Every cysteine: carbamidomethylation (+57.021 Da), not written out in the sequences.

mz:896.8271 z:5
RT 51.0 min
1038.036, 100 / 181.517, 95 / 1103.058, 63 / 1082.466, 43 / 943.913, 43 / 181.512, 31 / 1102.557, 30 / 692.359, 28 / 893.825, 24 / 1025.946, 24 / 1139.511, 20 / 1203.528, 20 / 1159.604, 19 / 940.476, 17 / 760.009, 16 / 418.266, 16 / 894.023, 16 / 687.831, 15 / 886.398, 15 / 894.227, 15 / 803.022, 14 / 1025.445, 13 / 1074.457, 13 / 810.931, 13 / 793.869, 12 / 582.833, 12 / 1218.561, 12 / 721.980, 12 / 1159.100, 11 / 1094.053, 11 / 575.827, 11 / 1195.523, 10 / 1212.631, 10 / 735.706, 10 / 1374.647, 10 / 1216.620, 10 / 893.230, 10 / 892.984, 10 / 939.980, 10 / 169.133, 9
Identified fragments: 1038.036 y18++; 1103.058 y19++ 13C; 1082.466 b19++; 943.913 b17++; 1102.557 y19++; 692.359 y18+++; 1025.946 b18++ 13C; 1203.528 b21++; 1159.604 y20++ 13C; 940.476 y16++ 13C; 418.266 y4; 886.398 b16++; 1025.445 b18++; 810.931 y14++; 721.980 b19+++; 1159.100 y20++; 1094.053 y19-NH3++; 893.230 prec-H2O^5; 939.980 y16++
ID: FGLDKHYPGQTEPDGEDYNIEPVEEGPRPFFCLLDTGLK
Estimated confidence: 0.60

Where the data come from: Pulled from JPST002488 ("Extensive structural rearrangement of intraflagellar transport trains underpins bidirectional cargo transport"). The sample originates from Chlamydomonas reinhardtii. Experimental condition: strain: CC-4422 (dhc1b-3, mt+); genotype: dhc1b-3 temperature-sensitive dynein-2 heavy chain mutant; material: cilia; treatment: 34 °C for 10 hours, in situ DSSO cross-linking; medium: Tris-acetate-phosphate (TAP); extract: DSSO cross-linked peptides, size exclusion chromatography fraction; fraction: SEC B2. enzyme=trypsin. Source instrument: Orbitrap Eclipse.